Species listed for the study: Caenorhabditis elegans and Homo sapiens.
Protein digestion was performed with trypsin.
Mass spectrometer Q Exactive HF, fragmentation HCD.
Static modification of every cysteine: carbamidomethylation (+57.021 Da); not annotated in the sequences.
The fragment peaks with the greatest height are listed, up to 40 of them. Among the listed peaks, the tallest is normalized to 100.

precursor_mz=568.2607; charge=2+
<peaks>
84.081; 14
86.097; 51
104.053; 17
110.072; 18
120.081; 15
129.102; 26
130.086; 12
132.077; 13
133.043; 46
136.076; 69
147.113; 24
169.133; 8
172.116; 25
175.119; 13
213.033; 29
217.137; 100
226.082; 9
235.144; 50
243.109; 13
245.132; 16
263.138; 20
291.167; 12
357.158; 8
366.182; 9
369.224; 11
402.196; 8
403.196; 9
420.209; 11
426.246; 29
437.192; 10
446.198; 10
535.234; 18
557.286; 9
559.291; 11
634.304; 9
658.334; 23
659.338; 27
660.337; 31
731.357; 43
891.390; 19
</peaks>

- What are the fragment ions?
  84.081,K-NH3 immonium
86.097,L/I immonium
104.053,M immonium
129.102,y1-H2O
130.086,y1-NH3
133.043,C(cam) immonium
147.113,y1
217.137,a2
245.132,b2
291.167,y3
357.158,CPV internal
366.182,y7++
402.196,y4-H2O
420.209,y4
437.192,y8-H2O++
446.198,y8++
535.234,y5
634.304,y6
731.357,y7
891.390,y8

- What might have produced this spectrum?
  - MICPVDESGK 0.99

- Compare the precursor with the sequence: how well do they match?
  The calculated m/z comes out at 568.2597, for an error of +1.7 ppm.

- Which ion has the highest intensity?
  m/z 217.137 is labelled a2, which refers to the first 2 residues (MI), charge 1+, minus CO.

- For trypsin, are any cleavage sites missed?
  None.